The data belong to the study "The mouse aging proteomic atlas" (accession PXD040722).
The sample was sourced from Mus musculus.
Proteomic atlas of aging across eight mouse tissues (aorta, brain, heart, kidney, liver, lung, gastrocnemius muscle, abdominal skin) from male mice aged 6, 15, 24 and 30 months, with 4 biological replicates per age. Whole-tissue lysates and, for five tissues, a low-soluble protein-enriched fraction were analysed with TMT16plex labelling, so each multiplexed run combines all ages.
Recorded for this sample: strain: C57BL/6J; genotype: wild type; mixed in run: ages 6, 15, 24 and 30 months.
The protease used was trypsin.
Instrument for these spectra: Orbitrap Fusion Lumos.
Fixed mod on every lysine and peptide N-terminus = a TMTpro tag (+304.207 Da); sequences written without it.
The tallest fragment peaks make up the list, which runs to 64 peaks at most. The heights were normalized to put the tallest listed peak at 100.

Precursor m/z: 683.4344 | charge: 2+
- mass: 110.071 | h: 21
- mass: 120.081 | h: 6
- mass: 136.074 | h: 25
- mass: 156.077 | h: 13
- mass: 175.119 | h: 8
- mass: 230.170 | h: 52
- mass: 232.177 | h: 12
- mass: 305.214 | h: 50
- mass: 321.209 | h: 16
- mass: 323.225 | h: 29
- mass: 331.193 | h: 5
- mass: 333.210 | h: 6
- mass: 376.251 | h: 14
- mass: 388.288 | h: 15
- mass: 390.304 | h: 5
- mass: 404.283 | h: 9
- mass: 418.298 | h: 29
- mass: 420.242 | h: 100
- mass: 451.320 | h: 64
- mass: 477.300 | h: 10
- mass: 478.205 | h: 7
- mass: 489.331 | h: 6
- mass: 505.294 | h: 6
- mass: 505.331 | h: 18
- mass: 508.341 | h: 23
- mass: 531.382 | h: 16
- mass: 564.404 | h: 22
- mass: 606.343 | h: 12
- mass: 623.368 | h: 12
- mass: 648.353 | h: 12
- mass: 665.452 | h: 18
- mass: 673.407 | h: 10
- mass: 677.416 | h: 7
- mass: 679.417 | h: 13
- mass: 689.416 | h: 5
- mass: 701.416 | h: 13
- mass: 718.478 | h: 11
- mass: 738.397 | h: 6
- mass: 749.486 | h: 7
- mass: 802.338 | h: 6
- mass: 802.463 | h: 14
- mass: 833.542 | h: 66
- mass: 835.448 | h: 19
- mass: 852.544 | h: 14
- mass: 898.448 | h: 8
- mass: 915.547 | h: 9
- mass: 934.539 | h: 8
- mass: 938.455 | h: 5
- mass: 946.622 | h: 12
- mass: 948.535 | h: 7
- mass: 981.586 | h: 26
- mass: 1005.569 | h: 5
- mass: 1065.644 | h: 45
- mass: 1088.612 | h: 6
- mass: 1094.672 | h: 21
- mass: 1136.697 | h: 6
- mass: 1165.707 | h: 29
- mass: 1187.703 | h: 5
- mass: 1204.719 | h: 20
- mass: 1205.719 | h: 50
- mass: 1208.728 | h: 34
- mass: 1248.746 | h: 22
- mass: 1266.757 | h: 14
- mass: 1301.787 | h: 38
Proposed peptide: DIPATLK (95%)
Molecular formula: C50[13C]14H110N10[15N]4O17; Error: +1.3 ppm; Bonds covered: 5 of 6; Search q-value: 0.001; Protein's organism: Mus musculus; Order not fixed by the main ion series: P3-A4
Interpreted peaks: 451.32 (y1) | 564.40 (y2) | 665.45 (y3) | 833.54 (y5) | 946.62 (y6) | 420.24 (b1) | 701.42 (b4) | 802.46 (b5) | 915.55 (b6) | 718.48 (y4-18) | 505.33 (a2) | 305.21 (intact tag)